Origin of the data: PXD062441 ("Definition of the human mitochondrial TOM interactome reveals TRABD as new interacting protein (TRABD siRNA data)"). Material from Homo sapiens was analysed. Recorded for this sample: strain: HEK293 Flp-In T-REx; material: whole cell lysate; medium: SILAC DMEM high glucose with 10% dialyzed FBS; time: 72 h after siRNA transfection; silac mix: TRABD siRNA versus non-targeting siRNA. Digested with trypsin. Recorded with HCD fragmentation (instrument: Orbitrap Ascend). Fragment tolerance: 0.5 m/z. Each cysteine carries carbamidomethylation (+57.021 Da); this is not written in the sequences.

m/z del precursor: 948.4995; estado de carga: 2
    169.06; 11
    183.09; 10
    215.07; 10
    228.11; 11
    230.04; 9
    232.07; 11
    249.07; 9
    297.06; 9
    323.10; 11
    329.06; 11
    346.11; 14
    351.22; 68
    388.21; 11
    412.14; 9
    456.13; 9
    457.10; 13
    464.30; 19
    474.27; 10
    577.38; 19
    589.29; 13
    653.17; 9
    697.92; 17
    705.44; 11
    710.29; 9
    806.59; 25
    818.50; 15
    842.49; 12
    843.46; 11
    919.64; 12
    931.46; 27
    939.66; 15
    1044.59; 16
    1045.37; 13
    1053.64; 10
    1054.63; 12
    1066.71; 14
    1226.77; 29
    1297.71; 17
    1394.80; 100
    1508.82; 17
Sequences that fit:
  GVACNPACFITQLLPVK[Label:13C(6)15N(2)] (prob. 0.99)
PTMs: a heavy SILAC label on K17 | Chemical formula: C78[13C]6H138N20[15N]2O23S2 | Precursor error: -2.3 ppm | Intensity explained: 60% | Backbone bonds with an ion: 12 of 16 | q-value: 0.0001 | Species: Homo sapiens | Neutral mass: 1894.984 Da
Peak annotations: 228.11 is b3; 351.22 is y3; 388.21 is b4; 464.30 is y4; 474.27 is a5; 577.38 is y5; 653.17 is b7-17; 697.92 is y12(2+); 705.44 is y6; 806.59 is y7; 919.64 is y8; 939.66 is precursor-18(2+); 1066.71 is y9; 1226.77 is y10; 1297.71 is y11; 1394.80 is y12; 1508.82 is y13